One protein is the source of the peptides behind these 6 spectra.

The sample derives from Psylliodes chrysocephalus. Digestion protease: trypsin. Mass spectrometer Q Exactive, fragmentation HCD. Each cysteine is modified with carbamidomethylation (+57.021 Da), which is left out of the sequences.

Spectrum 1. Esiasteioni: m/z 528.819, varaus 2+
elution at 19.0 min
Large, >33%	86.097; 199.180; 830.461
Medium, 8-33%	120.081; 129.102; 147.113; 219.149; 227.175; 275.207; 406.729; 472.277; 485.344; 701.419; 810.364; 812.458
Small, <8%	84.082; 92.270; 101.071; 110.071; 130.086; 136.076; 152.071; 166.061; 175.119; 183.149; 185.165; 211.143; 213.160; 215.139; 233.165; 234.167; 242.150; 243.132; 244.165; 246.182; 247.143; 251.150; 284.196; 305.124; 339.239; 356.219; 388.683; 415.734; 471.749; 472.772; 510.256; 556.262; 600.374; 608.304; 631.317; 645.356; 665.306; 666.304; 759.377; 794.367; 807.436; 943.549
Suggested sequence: LIETDPIKK
Match probability: 99%
Labelled peaks: 147.113 = y1; 275.207 = y2; 485.344 = y4; 600.374 = y5; 701.419 = y6; 830.461 = y7; 415.734 = y7^2; 943.549 = y8; 472.277 = y8^2; 227.175 = b2; 356.219 = b3; 129.102 = y1-H2O; 130.086 = y1-NH3; 812.458 = y7-H2O; 406.729 = y7-H2O^2; 199.180 = a2; 183.149 = int(PI-CO); 211.143 = int(PI); 215.139 = int(IE-CO); 243.132 = int(IE); 339.239 = int(PIK); 84.082 = imm. K-NH3; 86.097 = imm. L/I

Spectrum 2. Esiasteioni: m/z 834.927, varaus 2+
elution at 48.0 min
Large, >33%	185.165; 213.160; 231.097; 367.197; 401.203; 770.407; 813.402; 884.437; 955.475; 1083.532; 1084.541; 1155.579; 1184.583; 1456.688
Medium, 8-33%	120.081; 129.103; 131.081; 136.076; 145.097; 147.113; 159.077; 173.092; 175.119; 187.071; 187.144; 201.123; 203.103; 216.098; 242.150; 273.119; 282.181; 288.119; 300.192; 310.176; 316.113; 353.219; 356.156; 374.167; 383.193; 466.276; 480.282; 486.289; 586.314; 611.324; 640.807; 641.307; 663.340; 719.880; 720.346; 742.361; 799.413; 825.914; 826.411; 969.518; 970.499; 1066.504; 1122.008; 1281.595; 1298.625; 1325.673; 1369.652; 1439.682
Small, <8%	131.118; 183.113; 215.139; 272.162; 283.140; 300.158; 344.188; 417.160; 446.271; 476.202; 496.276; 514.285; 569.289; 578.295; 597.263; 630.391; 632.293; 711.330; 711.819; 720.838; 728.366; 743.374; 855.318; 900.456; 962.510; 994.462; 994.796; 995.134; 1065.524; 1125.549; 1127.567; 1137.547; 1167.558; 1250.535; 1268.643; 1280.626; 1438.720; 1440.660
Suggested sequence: LVSANTQAAAMMIGYK
Match probability: 99%
Labelled peaks: 147.113 = y1; 310.176 = y2; 367.197 = y3; 480.282 = y4; 611.324 = y5; 742.361 = y6; 813.402 = y7; 884.437 = y8; 955.475 = y9; 1083.532 = y10; 1184.583 = y11; 1298.625 = y12; 1369.652 = y13; 1456.688 = y14; 213.160 = b2; 300.192 = b3; 586.314 = b6; 129.103 = y1-H2O; 1066.504 = y10-NH3; 1167.558 = y11-NH3; 1280.626 = y12-H2O; 1281.595 = y12-NH3; 640.807 = y12-H2O^2; 641.307 = y12-NH3^2; 282.181 = b3-H2O; 353.219 = b4-H2O; 569.289 = b6-NH3; 185.165 = a2; 825.914 = precursor-H2O^2; 826.411 = precursor-NH3^2; 131.081 = int(SA-CO); 159.077 = int(SA); 216.098 = int(NT); 273.119 = int(SAN); 374.167 = int(SANT); 136.076 = imm. Y; 1084.541 = y10+i

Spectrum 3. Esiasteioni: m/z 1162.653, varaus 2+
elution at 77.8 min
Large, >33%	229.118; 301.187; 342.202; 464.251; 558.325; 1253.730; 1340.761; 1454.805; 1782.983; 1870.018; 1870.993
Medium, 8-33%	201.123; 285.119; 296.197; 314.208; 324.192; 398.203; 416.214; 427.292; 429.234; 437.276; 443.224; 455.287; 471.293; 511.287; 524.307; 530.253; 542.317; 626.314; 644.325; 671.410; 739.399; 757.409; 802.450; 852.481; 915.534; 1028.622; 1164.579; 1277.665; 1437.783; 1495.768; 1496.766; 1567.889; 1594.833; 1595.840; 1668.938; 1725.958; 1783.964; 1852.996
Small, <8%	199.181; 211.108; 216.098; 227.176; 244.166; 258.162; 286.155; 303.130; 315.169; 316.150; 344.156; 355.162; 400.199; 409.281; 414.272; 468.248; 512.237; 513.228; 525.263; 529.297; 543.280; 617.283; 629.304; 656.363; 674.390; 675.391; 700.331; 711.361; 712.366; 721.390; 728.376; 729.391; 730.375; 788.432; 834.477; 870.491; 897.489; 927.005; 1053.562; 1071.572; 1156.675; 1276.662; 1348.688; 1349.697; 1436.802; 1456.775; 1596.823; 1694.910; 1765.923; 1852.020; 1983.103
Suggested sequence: EVIISGGTINSPQILMLSGIGPK
Match probability: 99%
Labelled peaks: 244.166 = y2; 301.187 = y3; 414.272 = y4; 471.293 = y5; 558.325 = y6; 671.410 = y7; 802.450 = y8; 915.534 = y9; 1028.622 = y10; 1156.675 = y11; 1253.730 = y12; 1340.761 = y13; 1454.805 = y14; 1567.889 = y15; 1668.938 = y16; 1725.958 = y17; 1782.983 = y18; 1870.018 = y19; 1983.103 = y20; 229.118 = b2; 342.202 = b3; 455.287 = b4; 542.317 = b5; 656.363 = b7; 757.409 = b8; 870.491 = b9; 1071.572 = b11; 1436.802 = y14-H2O; 1437.783 = y14-NH3; 1852.996 = y19-NH3; 927.005 = y19-NH3^2; 211.108 = b2-H2O; 324.192 = b3-H2O; 437.276 = b4-H2O; 524.307 = b5-H2O; 739.399 = b8-H2O; 852.481 = b9-H2O; 1053.562 = b11-H2O; 201.123 = a2; 314.208 = a3; 427.292 = a4; 199.181 = int(II-CO); 216.098 = int(GGT); 227.176 = int(II); 303.130 = int(SGGT); 315.169 = int(INS); 416.214 = int(TINS)

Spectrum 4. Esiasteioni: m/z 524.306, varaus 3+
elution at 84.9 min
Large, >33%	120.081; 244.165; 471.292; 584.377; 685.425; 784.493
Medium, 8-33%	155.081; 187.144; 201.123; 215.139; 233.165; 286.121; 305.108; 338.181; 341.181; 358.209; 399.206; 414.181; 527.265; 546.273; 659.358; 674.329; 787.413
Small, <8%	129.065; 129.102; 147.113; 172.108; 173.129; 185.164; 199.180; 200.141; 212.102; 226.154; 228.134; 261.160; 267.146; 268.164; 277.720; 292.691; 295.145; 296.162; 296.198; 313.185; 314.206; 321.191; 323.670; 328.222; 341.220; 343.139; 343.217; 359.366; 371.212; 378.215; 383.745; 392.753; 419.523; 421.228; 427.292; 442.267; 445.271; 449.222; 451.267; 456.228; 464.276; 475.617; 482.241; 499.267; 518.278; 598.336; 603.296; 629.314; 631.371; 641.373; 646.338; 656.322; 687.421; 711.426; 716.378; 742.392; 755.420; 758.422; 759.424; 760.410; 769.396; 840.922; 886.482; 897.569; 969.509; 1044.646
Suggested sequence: AGPGMLFLVTLLNPK
Match probability: 99%
Labelled peaks: 147.113 = y1; 244.165 = y2; 358.209 = y3; 471.292 = y4; 584.377 = y5; 292.691 = y5^2; 685.425 = y6; 343.217 = y6^2; 784.493 = y7; 392.753 = y7^2; 897.569 = y8; 1044.646 = y9; 129.065 = b2; 414.181 = b5; 527.265 = b6; 674.329 = b7; 787.413 = b8; 886.482 = b9; 129.102 = y1-H2O; 226.154 = y2-H2O; 341.181 = y3-NH3; 383.745 = y7-H2O^2; 656.322 = b7-H2O; 769.396 = b8-H2O; 969.509 = b10-H2O; 499.267 = a6; 646.338 = a7; 759.424 = a8; 155.081 = int(GP); 173.129 = int(VT-CO); 187.144 = int(TL-CO); 200.141 = int(LN-CO); 201.123 = int(VT); 212.102 = int(NP); 215.139 = int(TL); 228.134 = int(LN); 233.165 = int(LF-CO); 261.160 = int(LF); 286.121 = int(PGM); 296.198 = int(LVT-H2O); 314.206 = int(LVT); 328.222 = int(TLL); 341.220 = int(LLN); 399.206 = int(PGML); 427.292 = int(LVTL); 442.267 = int(TLLN); 449.222 = int(GMLF); 546.273 = int(PGMLF); 659.358 = int(PGMLFL); 120.081 = imm. F

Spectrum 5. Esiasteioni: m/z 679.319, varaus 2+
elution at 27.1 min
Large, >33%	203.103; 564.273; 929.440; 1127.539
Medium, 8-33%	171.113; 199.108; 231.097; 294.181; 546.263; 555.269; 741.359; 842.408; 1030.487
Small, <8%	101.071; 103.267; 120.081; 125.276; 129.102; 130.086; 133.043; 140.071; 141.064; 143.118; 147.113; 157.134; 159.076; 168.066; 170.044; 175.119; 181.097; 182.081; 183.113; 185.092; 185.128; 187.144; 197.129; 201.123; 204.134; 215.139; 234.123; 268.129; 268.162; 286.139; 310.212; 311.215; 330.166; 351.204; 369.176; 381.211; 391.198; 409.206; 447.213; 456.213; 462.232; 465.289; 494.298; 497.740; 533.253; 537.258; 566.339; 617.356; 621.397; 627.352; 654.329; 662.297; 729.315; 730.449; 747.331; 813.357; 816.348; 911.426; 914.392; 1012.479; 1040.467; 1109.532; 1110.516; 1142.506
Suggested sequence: TEPTSTSCLSFK
Match probability: 99%
Labelled peaks: 147.113 = y1; 294.181 = y2; 381.211 = y3; 494.298 = y4; 654.329 = y5; 741.359 = y6; 842.408 = y7; 929.440 = y8; 1030.487 = y9; 1127.539 = y10; 564.273 = y10^2; 231.097 = b2; 129.102 = y1-H2O; 130.086 = y1-NH3; 911.426 = y8-H2O; 456.213 = y8-H2O^2; 1012.479 = y9-H2O; 1109.532 = y10-H2O; 1110.516 = y10-NH3; 555.269 = y10-H2O^2; 203.103 = a2; 171.113 = int(PT-CO); 181.097 = int(PT-H2O); 183.113 = int(LS-H2O); 199.108 = int(PT); 201.123 = int(LS); 268.129 = int(PTS-H2O); 286.139 = int(PTS); 120.081 = imm. F; 133.043 = imm. C(cam)

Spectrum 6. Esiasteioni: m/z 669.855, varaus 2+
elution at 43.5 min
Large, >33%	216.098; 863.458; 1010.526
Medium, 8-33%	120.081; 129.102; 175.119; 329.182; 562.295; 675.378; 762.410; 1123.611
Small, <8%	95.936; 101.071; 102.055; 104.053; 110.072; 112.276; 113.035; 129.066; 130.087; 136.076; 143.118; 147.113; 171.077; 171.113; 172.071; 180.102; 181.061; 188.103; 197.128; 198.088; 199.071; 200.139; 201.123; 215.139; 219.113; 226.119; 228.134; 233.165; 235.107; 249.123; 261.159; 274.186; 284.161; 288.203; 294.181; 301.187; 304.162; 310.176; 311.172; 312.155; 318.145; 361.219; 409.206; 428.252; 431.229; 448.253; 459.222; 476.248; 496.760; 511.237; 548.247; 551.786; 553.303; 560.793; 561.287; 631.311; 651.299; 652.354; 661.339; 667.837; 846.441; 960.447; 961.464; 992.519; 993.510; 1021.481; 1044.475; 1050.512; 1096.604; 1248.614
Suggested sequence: TNIFTSLNSSVR
Match probability: 99%
Labelled peaks: 175.119 = y1; 274.186 = y2; 361.219 = y3; 448.253 = y4; 562.295 = y5; 675.378 = y6; 762.410 = y7; 863.458 = y8; 1010.526 = y9; 1123.611 = y10; 216.098 = b2; 329.182 = b3; 476.248 = b4; 431.229 = y4-NH3; 992.519 = y9-H2O; 496.760 = y9-H2O^2; 553.303 = y10-H2O^2; 198.088 = b2-H2O; 199.071 = b2-NH3; 311.172 = b3-H2O; 312.155 = b3-NH3; 459.222 = b4-NH3; 961.464 = b9-NH3; 188.103 = a2; 301.187 = a3; 661.339 = precursor-NH3^2; 200.139 = int(NI-CO); 201.123 = int(SL); 228.134 = int(NI); 233.165 = int(IF-CO); 249.123 = int(FT); 261.159 = int(IF); 120.081 = imm. F

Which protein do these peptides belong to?
Glucose-methanol-choline oxidoreductase N-terminal domain-containing protein (PSYICH_LOCUS9199, A0A9P0CQW4).

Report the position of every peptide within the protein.
TEPTSTSCLSFK (116-127), TNIFTSLNSSVR (264-275), EVIISGGTINSPQILMLSGIGPK (305-327), AGPGMLFLVTLLNPK (446-460), LIETDPIKK (504-512), LVSANTQAAAMMIGYK (589-604).

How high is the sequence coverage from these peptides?
covered=87; length=621 residues; coverage=14%